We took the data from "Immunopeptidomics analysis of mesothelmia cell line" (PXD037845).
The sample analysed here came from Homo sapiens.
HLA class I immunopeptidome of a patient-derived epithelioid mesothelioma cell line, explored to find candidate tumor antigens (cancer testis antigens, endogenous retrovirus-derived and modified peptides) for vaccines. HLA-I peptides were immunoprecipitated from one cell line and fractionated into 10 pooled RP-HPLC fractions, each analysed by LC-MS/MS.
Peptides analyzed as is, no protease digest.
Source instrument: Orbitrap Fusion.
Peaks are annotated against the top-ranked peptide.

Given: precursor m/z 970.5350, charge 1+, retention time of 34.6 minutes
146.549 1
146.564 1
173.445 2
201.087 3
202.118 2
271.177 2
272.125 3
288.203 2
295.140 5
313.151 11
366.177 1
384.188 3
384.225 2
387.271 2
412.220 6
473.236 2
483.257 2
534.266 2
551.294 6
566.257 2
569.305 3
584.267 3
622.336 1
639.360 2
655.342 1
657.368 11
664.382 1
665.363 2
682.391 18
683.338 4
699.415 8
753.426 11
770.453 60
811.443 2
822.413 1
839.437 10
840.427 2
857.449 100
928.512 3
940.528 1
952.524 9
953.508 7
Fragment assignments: y2 +RL at 288.203, y3 +V at 387.271, y6 +PSQ at 699.415, y7 +A at 770.453, b2 +AE at 201.087, b3 +A at 272.125, b6 +PSQ at 584.267, b7 +V at 683.338, b8 +R at 839.437, y6-NH3 at 682.391, y7-NH3 at 753.426, b6-H2O at 566.257, b8-NH3 at 822.413, a7 at 655.342, a8 at 811.443, precursor-H2O at 952.524, precursor-NH3 at 953.508, int PSQ-H2O at 295.140, int PSQ at 313.151, int APSQ at 384.188, int PSQV at 412.220
Top hit: AEAPSQVRL (0.99)
Mods: none | Chemical formula: C41H71N13O14 | Precursor error: +3.5 ppm | Share of listed intensity explained: 53% | Bonds covered: 5 of 8 | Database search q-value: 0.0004 | Protein's organism: Homo sapiens | Neutral mass: 969.528 Da | Residues whose order the peaks leave open: A1-E2, P4-Q6